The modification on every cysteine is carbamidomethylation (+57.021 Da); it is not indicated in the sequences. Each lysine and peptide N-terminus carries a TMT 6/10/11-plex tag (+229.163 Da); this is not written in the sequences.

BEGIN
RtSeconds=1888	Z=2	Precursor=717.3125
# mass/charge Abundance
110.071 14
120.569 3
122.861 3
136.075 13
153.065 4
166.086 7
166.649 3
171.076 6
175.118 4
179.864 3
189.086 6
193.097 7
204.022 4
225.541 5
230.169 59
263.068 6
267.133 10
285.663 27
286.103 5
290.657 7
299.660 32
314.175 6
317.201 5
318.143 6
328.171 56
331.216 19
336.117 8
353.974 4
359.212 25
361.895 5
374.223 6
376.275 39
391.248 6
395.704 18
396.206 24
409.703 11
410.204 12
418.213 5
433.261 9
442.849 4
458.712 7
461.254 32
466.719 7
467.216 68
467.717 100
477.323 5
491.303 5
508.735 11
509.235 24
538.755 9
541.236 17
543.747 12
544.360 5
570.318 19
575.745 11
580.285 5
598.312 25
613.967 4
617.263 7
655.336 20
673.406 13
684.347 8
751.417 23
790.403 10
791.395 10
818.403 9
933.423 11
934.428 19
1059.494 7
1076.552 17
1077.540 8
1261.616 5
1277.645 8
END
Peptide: SGSHGYDM[Oxidation]STF
Match probability: 99%
PTMs: oxidation on M8 | Formula: C58[13C]4H89N14[15N]O22S | Monoisotopic mass: 1432.6132 Da | Error: -1.9 ppm | Matched intensity: 38% | Cleavages seen: 9 of 10 | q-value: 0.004
Fragment assignments: 110.07 (imm. H); 136.08 (imm. Y); 166.09 (y1); 230.17 (cleaved tag); 267.13 (y2); 317.20 (b1); 328.17 (b5++); 336.12 (internal GYD); 374.22 (b2); 409.70 (b6++); 433.26 (a3); 461.25 (b3); 467.22 (b7++); 570.32 (a4); 598.31 (b4); 655.34 (b5); 790.40 (a6); 818.40 (b6); 933.42 (b7)

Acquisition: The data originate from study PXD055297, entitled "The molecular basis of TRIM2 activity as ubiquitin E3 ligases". Species listed for the study: Homo sapiens and Mus musculus. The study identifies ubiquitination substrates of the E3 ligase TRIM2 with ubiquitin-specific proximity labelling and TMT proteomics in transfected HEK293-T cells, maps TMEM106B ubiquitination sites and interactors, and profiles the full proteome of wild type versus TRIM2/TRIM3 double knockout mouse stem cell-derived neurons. Sample conditions: method: TMT isobaric labelling, high pH reversed-phase fractionation, nanoLC-MS/MS DDA; fraction: fraction 7. The enzyme used for digestion was trypsin. Fragmentation method: HCD.